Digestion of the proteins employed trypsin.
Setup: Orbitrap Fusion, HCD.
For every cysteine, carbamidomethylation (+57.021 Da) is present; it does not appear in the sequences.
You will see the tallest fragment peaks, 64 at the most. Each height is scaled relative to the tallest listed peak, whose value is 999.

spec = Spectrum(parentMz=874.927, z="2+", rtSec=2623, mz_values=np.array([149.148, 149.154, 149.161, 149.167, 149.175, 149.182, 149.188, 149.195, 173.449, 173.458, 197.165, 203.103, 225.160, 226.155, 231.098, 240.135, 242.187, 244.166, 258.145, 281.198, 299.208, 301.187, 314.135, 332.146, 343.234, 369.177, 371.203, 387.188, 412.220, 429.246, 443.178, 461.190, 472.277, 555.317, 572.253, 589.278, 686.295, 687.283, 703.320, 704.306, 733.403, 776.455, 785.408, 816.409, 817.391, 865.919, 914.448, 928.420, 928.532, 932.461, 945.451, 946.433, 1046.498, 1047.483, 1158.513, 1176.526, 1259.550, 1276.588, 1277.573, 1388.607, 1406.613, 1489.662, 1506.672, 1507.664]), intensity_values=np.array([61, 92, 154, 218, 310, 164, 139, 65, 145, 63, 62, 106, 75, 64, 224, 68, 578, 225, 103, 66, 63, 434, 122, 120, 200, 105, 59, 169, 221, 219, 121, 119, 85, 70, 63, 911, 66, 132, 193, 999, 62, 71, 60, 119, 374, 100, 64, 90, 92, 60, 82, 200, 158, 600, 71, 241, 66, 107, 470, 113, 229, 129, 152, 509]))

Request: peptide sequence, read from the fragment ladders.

The neutral mass calculated from the precursor m/z 874.927 and charge 2+ is 1747.839 Da.

y series (read from the C-terminus; start 19.018, water plus a proton):
y2 244.166: +225.148 = possibly K + P
y3 301.187: +57.021 = G
y4 429.246: +128.059 = Q
y5 589.278: +160.032 = C(+57.02)
y6 704.306: +115.028 = a mass that would fit D
y7 817.391: +113.085 = L/I
y8 946.433: +129.042 = E
y9 1047.483: +101.050 = T
y10 1176.526: +129.043 = E
y11 1277.573: +101.047 = T
y12 1406.613: +129.040 = E
y13 1507.664: +101.051 = T
Delta (MH+ - last y): 241.18 = possibly K + L/I

Take a proton (1.007) as the start and read the b series from the N-terminus:
b2 242.187: +241.180 = possibly K + L/I
b3 343.234: +101.047 = T
b4 472.277: +129.043 = E
b 932.461: +460.184 = unidentified residues

Reading, N- to C-terminus: [241.180 Da]TETETEL[115.028 Da]CQG[225.148 Da] (unresolved stretches are given as masses). Read L as L or I.

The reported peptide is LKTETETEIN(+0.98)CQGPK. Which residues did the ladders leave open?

LK accounts for the 241.180 gap (calc. 241.179).
N(+0.98) accounts for the 115.028 gap (calc. 115.027).
PK accounts for the 225.148 gap (calc. 225.148).
The whole peptide comes to 1747.830 Da, against 1747.839 measured.

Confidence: high
Ion assignments:
y2: 244.166
y3: 301.187
y4: 429.246
y5: 589.278
y6: 704.306
y7: 817.391
y8: 946.433
y9: 1047.483
y10: 1176.526
y11: 1277.573
y12: 1406.613
y13: 1507.664
b2: 242.187
b3: 343.234
b4: 472.277
b8: 932.461
y2-H2O: 226.155
y4-NH3: 412.220
y5-NH3: 572.253
y6-NH3: 687.283
y8-H2O: 928.420
y10-H2O: 1158.513
y11-H2O: 1259.550
y12-H2O: 1388.607
y13-H2O: 1489.662
b2-NH3: 225.160
b5-H2O: 555.317
b7-H2O: 785.408
b8-H2O: 914.448
precursor-H2O^2+: 865.919
int. TE-CO: 203.103
int. TE: 231.098
int. TET-H2O: 314.135
int. TET: 332.146
int. TETE: 461.190